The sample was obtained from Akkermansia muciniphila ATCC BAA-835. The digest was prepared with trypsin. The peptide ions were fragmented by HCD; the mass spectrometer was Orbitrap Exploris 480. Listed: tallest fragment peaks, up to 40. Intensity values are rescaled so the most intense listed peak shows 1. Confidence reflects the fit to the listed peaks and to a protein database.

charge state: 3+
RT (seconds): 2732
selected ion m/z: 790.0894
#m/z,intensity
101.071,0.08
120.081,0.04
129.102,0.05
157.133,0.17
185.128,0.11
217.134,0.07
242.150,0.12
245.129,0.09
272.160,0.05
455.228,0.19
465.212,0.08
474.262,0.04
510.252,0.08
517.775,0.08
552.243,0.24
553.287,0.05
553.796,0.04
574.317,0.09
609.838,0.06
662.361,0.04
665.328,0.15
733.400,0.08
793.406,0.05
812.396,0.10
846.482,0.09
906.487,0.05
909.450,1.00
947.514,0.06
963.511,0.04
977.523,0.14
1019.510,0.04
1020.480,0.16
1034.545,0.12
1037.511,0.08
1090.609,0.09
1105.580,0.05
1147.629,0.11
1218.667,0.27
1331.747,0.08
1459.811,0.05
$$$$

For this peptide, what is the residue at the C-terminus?
Lysine, i.e. K.

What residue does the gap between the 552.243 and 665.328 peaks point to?
The gap equals 113.085 and corresponds to leucine or isoleucine (L/I), which has a residue mass of 113.084.

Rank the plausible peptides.
AISPAGHVLMLGALQPFISGACSK
Conf.: very high, 99%
Alternatives: none close

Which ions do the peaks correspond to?
465.212 y_5, 552.243 y_6, 665.328 y_7, 812.396 y_8, 909.450 y_9, 455.228 y_9^2+, 1037.511 y_10, 185.128 b_2, 272.160 b_3, 733.400 b_8, 846.482 b_9, 977.523 b_10, 1090.609 b_11, 1147.629 b_12, 574.317 b_12^2+, 1218.667 b_13, 609.838 b_13^2+, 1331.747 b_14, 1459.811 b_15, 129.102 y_1-18, 1020.480 y_10-17, 510.252 y_10-18^2+, 157.133 a_2, 217.134 int. PF-28, 242.150 int. LQ, 245.129 int. PF, 101.071 imm. Q, 120.081 imm. F

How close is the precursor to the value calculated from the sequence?
theoretical_mz=790.0887; error=+0.9 ppm.

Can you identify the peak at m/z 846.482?
At m/z 846.482: b_9, corresponding to the first 9 residues (AISPAGHVL), charge 1+.